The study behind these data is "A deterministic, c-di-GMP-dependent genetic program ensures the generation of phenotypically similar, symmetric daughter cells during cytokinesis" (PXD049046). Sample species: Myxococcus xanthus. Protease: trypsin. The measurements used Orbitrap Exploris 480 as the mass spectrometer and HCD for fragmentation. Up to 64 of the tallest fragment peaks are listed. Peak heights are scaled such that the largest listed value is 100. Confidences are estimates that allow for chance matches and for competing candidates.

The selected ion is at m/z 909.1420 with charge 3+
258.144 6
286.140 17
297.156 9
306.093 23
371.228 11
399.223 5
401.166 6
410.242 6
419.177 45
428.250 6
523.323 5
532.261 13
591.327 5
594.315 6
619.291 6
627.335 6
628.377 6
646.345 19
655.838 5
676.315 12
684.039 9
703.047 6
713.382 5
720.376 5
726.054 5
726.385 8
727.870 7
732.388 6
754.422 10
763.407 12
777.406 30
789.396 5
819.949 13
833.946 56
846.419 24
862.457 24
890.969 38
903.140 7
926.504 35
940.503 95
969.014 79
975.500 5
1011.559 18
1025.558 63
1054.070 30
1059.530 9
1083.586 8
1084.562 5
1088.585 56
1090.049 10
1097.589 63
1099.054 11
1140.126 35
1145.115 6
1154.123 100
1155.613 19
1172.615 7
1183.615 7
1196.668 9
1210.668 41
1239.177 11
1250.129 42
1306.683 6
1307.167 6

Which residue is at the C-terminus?
Aspartate, D.

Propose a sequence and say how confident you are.
ILSASRPGGARDEGSVLGGVGLGSLLGDD
Certainty: 99%

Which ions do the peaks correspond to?
1154.12 -> b25(2+), 940.50 -> b20(2+), 969.01 -> b21(2+), 1025.56 -> b22(2+), 1097.59 -> b24(2+), 1088.59 -> b24-H2O(2+), 833.95 -> b17(2+), 419.18 -> y4, 1250.13 -> y27(2+), 1210.67 -> b26(2+), 890.97 -> b19(2+), 1054.07 -> b23(2+), 777.41 -> b16(2+), 862.46 -> b18(2+), 846.42 -> y9, 306.09 -> y3, 286.14 -> internal LGD, 532.26 -> y5, 676.32 -> y7, 371.23 -> internal LGSL, 1239.18 -> b27(2+), 1059.53 -> y12, 903.14 -> prec-H2O(3+), 727.87 -> b15(2+), 1172.62 -> y13, 258.14 -> internal LGS, 1145.12 -> b25-H2O(2+), 628.38 -> b6, 401.17 -> y4-H2O, 619.29 -> y6, 591.33 -> b12(2+), 399.22 -> internal LLGD, 789.40 -> y8, 655.84 -> b13(2+)

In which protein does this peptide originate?
TIGR00266 family protein (BHS09_02010, A0AAE6KQA6), residues 237 to 265.

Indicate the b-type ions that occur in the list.
b6, b12, b13, b15, b16, b17, b18, b19, b20, b21, b22, b23, b24, b25, b26 and b27.